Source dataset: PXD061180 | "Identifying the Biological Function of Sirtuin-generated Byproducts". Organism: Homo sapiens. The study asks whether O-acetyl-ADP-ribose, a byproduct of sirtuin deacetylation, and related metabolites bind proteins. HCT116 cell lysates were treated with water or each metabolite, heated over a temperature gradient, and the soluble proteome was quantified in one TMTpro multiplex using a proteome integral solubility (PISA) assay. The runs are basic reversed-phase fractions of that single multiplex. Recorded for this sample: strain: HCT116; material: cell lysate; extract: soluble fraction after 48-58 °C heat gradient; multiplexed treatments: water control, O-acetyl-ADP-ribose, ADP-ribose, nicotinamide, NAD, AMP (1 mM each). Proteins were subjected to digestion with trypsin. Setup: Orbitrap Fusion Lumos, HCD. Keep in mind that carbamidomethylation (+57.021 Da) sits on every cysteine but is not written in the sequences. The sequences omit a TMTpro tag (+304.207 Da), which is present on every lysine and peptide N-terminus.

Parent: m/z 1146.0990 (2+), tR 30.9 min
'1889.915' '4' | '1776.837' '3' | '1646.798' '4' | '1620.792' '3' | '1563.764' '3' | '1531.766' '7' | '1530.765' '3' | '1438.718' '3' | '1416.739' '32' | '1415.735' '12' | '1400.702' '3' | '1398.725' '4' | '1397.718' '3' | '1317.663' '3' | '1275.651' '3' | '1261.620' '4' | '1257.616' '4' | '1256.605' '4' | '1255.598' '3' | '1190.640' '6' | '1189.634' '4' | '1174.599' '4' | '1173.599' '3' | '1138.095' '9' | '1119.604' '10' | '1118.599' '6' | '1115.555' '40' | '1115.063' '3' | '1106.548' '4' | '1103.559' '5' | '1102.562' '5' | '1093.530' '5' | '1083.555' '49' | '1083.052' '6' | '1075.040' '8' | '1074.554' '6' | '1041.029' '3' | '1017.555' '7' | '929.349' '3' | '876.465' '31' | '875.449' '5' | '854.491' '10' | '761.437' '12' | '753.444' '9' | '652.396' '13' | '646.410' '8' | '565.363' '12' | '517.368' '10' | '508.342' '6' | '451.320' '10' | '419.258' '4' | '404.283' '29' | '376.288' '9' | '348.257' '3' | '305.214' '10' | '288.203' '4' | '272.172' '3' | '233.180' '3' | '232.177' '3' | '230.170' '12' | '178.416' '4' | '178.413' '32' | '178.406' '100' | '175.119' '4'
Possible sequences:
  VLEDDPEATYTTSGGK - confident
Mods: only the fixed ones; Formula: C87[13C]14H161N19[15N]4O36; Explained intensity: 35%; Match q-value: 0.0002; Source protein: Ephrin type-A receptor 2 (EPHA2, P29317); Location: 763-778; Precursor neutral mass: 2290.183 Da; Stretches of unproven order: P6-E7
Peak labels: 876.465 = b5+, 404.283 = b1+, 652.396 = y4+, 761.437 = b4+, 1415.735 = y11+, 565.363 = y3+, 854.491 = y6+, 451.320 = y1+, 305.214 = intact tag, 517.368 = b2+, 376.288 = a1+, 753.444 = y5+, 646.410 = b3+, 1017.555 = y7+, 1118.599 = y8+, 508.342 = y2+, 1103.559 = b7+ 13C, 1102.562 = b7+, 1174.599 = b8+ 13C, 1189.634 = y9+, 1398.725 = y11-H2O+ 13C, 1173.599 = b8+, 1530.765 = y12+, 1397.718 = y11-H2O+